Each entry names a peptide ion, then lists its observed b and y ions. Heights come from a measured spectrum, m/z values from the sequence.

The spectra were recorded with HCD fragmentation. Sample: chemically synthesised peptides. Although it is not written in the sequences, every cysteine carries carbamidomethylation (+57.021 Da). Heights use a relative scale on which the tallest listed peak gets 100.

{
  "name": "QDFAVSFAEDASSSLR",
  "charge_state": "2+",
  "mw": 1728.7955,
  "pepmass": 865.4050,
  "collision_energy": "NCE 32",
  "msms": [[175.1190,15,"y(1)"],[244.0928,25,"b(2)"],[391.1612,12,"b(3)"],[462.1983,33,"b(4)"],[462.2671,7,"y(4)"],[549.2991,7,"y(5)"],[561.2667,9,"b(5)"],[620.3362,30,"y(6)"],[735.3632,16,"y(7)"],[864.4058,24,"y(8)"],[935.4429,50,"y(9)"],[1082.5112,31,"y(10)"],[1169.5433,100,"y(11)"],[1268.6117,36,"y(12)"],[1339.6488,19,"y(13)"]]
}

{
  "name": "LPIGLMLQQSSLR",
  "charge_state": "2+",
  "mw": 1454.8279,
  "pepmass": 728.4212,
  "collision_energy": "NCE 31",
  "msms": [[175.1190,11,"y(1)"],[211.1441,56,"b(2)"],[288.2030,3,"y(2)"],[324.2282,11,"b(3)"],[375.2350,8,"y(3)"],[381.2496,37,"b(4)"],[416.2378,2,"y(7)^2"],[462.2671,11,"y(4)"],[481.7580,2,"y(8)^2"],[494.3337,13,"b(5)"],[566.8108,2,"y(10)^2"],[590.3256,16,"y(5)"],[623.3528,6,"y(11)^2"],[625.3742,16,"b(6)"],[671.8792,92,"y(12)^2"],[718.3842,35,"y(6)"],[738.4583,5,"b(7)"],[831.4683,48,"y(7)"],[866.5168,3,"b(8)"],[962.5088,68,"y(8)"],[1075.5929,17,"y(9)"],[1132.6143,100,"y(10)"],[1168.6394,1,"b(11)"],[1245.6984,40,"y(11)"],[1342.7511,6,"y(12)"]]
}

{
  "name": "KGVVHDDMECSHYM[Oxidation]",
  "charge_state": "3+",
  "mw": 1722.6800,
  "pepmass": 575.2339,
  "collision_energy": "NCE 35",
  "msms": [[166.0532,100,"y(1)"],[186.1237,4,"b(2)"],[261.1634,20,"b(5)^2"],[285.1921,9,"b(3)"],[318.6768,23,"b(6)^2"],[329.1166,51,"y(2)"],[357.1227,5,"y(5)^2"],[376.1903,69,"b(7)^2"],[384.2605,28,"b(4)"],[441.7105,10,"b(8)^2"],[466.1755,22,"y(3)"],[487.1642,2,"y(7)^2"],[506.2318,12,"b(9)^2"],[521.3195,16,"b(5)"],[553.2075,14,"y(4)"],[586.2472,4,"b(10)^2"],[629.7632,5,"b(11)^2"],[636.3464,5,"b(6)"],[670.7206,19,"y(10)^2"],[698.2927,8,"b(12)^2"],[713.2382,24,"y(5)"],[720.2549,5,"y(11)^2"],[751.3734,13,"b(7)"],[798.2998,17,"y(13)^2"],[842.2808,16,"y(6)"],[882.4138,4,"b(8)"],[973.3212,8,"y(7)"],[1011.4564,3,"b(9)"],[1088.3481,7,"y(8)"],[1171.4871,2,"b(10)"],[1203.3751,6,"y(9)"],[1258.5190,3,"b(11)"]]
}

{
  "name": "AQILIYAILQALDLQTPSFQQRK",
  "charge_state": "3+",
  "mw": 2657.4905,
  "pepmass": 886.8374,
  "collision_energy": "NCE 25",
  "msms": [[200.1030,65,"b(2)"],[303.2139,1,"y(2)"],[313.1870,54,"b(3)"],[426.2711,38,"b(4)"],[431.2725,1,"y(3)"],[445.7458,3,"y(7)^2"],[496.2696,2,"y(8)^2"],[539.3552,19,"b(5)"],[559.3311,1,"y(4)"],[560.2989,1,"y(9)^2"],[616.8409,3,"y(10)^2"],[674.3544,3,"y(11)^2"],[702.4185,6,"b(6)"],[730.8964,5,"y(12)^2"],[766.4150,10,"y(13)^2"],[773.4556,8,"b(7)"],[830.4443,21,"y(14)^2"],[886.5397,14,"b(8)"],[886.9863,46,"y(15)^2"],[890.4843,7,"y(7)"],[943.5283,23,"y(16)^2"],[979.0469,35,"y(17)^2"],[991.5320,4,"y(8)"],[999.6237,4,"b(9)"],[1060.5786,100,"y(18)^2"],[1117.1206,61,"y(19)^2"],[1119.5906,2,"y(9)"],[1173.6626,63,"y(20)^2"],[1198.7194,1,"b(11)"],[1230.2047,42,"y(21)^2"],[1232.6746,7,"y(10)"],[1347.7015,3,"y(11)"],[1460.7856,1,"y(12)"],[1531.8228,2,"y(13)"],[1659.8813,1,"y(14)"],[1772.9653,1,"y(15)"]]
}

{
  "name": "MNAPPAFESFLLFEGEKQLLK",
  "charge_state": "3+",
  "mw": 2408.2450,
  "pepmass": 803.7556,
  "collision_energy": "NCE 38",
  "msms": [[147.1128,20,"y(1)"],[246.0907,100,"b(2)"],[260.1969,11,"y(2)"],[317.1278,30,"b(3)"],[373.2809,8,"y(3)"],[408.2529,4,"y(7)^2"],[501.3395,14,"y(4)"],[546.3084,6,"y(9)^2"],[602.8505,3,"y(10)^2"],[629.4344,13,"y(5)"],[729.3389,3,"b(7)"],[758.4771,4,"y(6)"],[815.4985,24,"y(7)"],[914.4982,4,"y(15)^2"],[944.5411,23,"y(8)"],[950.0167,3,"y(16)^2"],[998.5432,8,"y(17)^2"],[1047.0695,14,"y(18)^2"],[1091.6095,37,"y(9)"],[1204.6936,17,"y(10)"],[1317.7777,9,"y(11)"],[1551.8781,7,"y(13)"]]
}

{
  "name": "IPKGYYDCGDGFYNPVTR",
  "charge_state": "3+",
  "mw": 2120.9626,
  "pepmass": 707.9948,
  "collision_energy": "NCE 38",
  "msms": [[175.1190,28,"y(1)"],[211.1441,5,"b(2)"],[236.6475,13,"y(4)^2"],[276.1666,15,"y(2)"],[280.1656,2,"b(5)^2"],[339.2391,4,"b(3)"],[375.2350,12,"y(3)"],[396.2605,3,"b(4)"],[472.2878,100,"y(4)"],[559.3239,4,"b(5)"],[586.3307,51,"y(5)"],[722.3872,4,"b(6)"],[749.3940,63,"y(6)"],[837.4141,6,"b(7)"],[896.4625,11,"y(7)"],[953.4839,24,"y(8)"],[956.4202,1,"y(16)^2"],[997.4448,2,"b(8)"],[1068.5109,5,"y(9)"],[1125.5323,6,"y(10)"],[1169.4932,1,"b(10)"],[1226.5146,4,"b(11)"],[1285.5630,2,"y(11)"],[1373.5830,1,"b(12)"],[1400.5900,1,"y(12)"],[1563.6533,1,"y(13)"],[1783.7380,1,"y(15)"]]
}

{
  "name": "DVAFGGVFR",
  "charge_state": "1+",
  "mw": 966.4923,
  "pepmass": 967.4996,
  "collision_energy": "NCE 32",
  "msms": [[175.1190,33,"y(1)"],[215.1026,15,"b(2)"],[286.1397,25,"b(3)"],[322.1874,6,"y(2)"],[421.2558,1,"y(3)"],[433.2082,3,"b(4)"],[478.2773,3,"y(4)"],[490.2296,2,"b(5)"],[535.2987,7,"y(5)"],[547.2511,22,"b(6)"],[646.3195,9,"b(7)"],[682.3671,5,"y(6)"],[753.4042,5,"y(7)"],[793.3879,1,"b(8)"],[852.4727,100,"y(8)"]]
}

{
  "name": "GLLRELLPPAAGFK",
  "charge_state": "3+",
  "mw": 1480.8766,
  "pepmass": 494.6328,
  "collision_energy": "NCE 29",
  "msms": [[147.1128,5,"y(1)"],[171.1128,2,"b(2)"],[220.6526,1,"b(4)^2"],[284.1969,1,"b(3)"],[285.1739,1,"b(5)^2"],[294.1812,1,"y(2)"],[295.6685,12,"y(6)^2"],[341.7159,6,"b(6)^2"],[344.1949,100,"y(7)^2"],[351.2027,5,"y(3)"],[398.2580,1,"b(7)^2"],[422.2398,7,"y(4)"],[440.2980,5,"b(4)"],[446.7844,2,"b(8)^2"],[493.2769,9,"y(5)"],[569.3406,15,"b(5)"],[590.3297,74,"y(6)"],[599.8508,1,"y(11)^2"],[656.3928,8,"y(12)^2"],[682.4246,70,"b(6)"],[687.3824,100,"y(7)"],[795.5087,74,"b(7)"],[800.4665,2,"y(8)"]]
}

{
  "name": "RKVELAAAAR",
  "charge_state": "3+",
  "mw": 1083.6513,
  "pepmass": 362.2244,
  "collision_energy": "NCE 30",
  "msms": [[159.1002,1,"y(3)^2"],[175.1190,28,"y(1)"],[192.6395,2,"b(3)^2"],[194.6188,2,"y(4)^2"],[230.1373,2,"y(5)^2"],[246.1561,14,"y(2)"],[257.1608,7,"b(4)^2"],[285.2033,7,"b(2)"],[286.6794,1,"y(6)^2"],[313.7029,9,"b(5)^2"],[317.1932,48,"y(3)"],[349.2214,4,"b(6)^2"],[384.2718,8,"b(3)"],[384.7400,1,"b(7)^2"],[388.2303,100,"y(4)"],[420.2585,1,"b(8)^2"],[459.2674,79,"y(5)"],[513.3143,31,"b(4)"],[572.3515,12,"y(6)"],[626.3984,5,"b(5)"],[697.4355,3,"b(6)"],[701.3940,2,"y(7)"],[768.4727,1,"b(7)"],[800.4625,1,"y(8)"],[839.5098,1,"b(8)"]]
}